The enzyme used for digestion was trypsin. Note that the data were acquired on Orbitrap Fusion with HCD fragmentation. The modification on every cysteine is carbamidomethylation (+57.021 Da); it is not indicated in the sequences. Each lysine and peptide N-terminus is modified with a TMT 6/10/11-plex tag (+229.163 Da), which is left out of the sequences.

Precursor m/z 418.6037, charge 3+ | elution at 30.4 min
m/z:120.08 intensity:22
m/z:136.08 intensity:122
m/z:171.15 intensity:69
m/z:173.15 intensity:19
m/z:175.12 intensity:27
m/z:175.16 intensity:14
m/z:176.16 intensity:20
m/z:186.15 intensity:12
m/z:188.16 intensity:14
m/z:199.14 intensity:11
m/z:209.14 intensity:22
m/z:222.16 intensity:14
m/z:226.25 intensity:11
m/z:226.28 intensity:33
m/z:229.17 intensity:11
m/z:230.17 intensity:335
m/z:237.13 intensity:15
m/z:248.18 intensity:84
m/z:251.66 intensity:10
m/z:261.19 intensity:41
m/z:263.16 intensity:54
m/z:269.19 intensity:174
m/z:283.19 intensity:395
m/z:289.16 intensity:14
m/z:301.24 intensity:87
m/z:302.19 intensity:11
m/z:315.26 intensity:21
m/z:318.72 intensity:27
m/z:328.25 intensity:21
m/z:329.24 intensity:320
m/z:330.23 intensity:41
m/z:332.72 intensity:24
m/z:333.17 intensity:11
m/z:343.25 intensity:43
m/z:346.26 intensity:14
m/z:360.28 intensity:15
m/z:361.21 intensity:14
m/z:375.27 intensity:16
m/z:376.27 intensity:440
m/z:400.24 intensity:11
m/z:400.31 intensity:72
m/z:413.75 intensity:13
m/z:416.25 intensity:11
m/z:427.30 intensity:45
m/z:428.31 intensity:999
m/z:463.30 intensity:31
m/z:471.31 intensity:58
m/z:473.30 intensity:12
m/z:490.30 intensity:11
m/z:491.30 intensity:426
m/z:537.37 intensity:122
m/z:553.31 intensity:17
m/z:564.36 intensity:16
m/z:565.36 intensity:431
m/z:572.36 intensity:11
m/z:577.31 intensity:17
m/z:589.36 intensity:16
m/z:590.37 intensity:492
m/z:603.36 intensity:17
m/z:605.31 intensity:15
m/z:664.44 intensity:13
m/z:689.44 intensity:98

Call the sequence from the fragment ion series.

For precursor m/z 418.6037 and charge 3+: neutral mass 1252.789 Da.

y ions, from the C-terminus, starting at water plus a proton (19.018):
y1 376.27: +357.25 = K(+229.16)
y2 491.30: +115.03 = D
y3 590.37: +99.07 = V
y4 689.44: +99.07 = V
From the final y ion to the whole peptide (MH+): 564.36 = a gap (residues unknown)

Beginning at a proton (1.007), read the b ions from the N-terminus:
b1 329.24: +328.23 = V with the terminal +229.16
b2 428.31: +99.07 = V
b3 565.36: +137.05 = H

The peptide in the match is VVHVVDK, at 1252.791 Da by calculation.

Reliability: high
Fragment ions: {"b2": 428.31, "y3": 590.37, "y1": 376.27, "b3": 565.36, "y2": 491.30, "b3^2": 283.19, "whole tag": 230.17, "b1": 329.24, "a3": 537.37, "y4": 689.44, "a1": 301.24, "a2": 400.31, "int. VV-28": 171.15, "b4^2": 332.72, "int. VH-28": 209.14, "int. VH": 237.13, "y5^2": 413.75, "int. VV": 199.14, "y3-18": 572.36}